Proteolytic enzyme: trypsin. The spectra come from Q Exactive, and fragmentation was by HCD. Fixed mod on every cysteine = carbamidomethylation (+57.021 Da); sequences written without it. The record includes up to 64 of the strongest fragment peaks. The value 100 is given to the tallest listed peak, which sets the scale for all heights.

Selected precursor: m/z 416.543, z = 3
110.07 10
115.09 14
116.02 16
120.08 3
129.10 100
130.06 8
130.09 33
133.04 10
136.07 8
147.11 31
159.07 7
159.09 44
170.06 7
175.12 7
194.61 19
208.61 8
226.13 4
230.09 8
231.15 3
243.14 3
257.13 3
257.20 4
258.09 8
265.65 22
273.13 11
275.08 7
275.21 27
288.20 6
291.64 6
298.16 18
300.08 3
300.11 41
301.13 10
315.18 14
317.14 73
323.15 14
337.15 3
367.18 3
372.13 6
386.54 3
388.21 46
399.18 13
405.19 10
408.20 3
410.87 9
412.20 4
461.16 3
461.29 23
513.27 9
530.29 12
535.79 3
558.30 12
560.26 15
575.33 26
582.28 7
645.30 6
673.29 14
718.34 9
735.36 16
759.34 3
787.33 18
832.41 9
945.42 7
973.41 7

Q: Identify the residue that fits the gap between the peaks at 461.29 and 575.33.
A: Gap: 114.04 | Match: asparagine (N) | Residue mass: 114.04

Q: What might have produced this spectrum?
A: CRVPCNWKK
Match probability: 0.99
Runners-up: none in contention

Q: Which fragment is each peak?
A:
mz,ion
129.10,y_1-H2O
317.14,b_2
388.21,a_3
159.09,imm W
300.11,b_2-NH3
130.09,y_1-NH3
147.11,y_1
275.21,y_2
575.33,y_4
461.29,y_3
787.33,b_6
735.36,y_5
315.18,internal-WK
673.29,b_5
399.18,b_3-NH3
558.30,y_4-NH3
273.13,internal-NW-CO
133.04,a_1
301.13,internal-NW
410.87,precursor-NH3³⁺
513.27,b_4
832.41,y_6
718.34,y_5-NH3
258.09,internal-PC
208.61,b_3²⁺
230.09,internal-PC-CO
159.07,b_2²⁺
275.08,internal-CN
945.42,a_7
973.41,b_7
645.30,a_5
372.13,internal-PCN
257.20,y_2-H2O
408.20,y_6-NH3²⁺
759.34,a_6
257.13,b_4²⁺
231.15,y_3²⁺
461.16,internal-CNW
535.79,y_8-NH3²⁺
337.15,b_5²⁺

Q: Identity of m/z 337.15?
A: For m/z 337.15, the assignment is b_5²⁺: the first 5 residues (CRVPC), charge 2+.

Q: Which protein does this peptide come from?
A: Midkine (MDK, P21741), residues 70 to 78.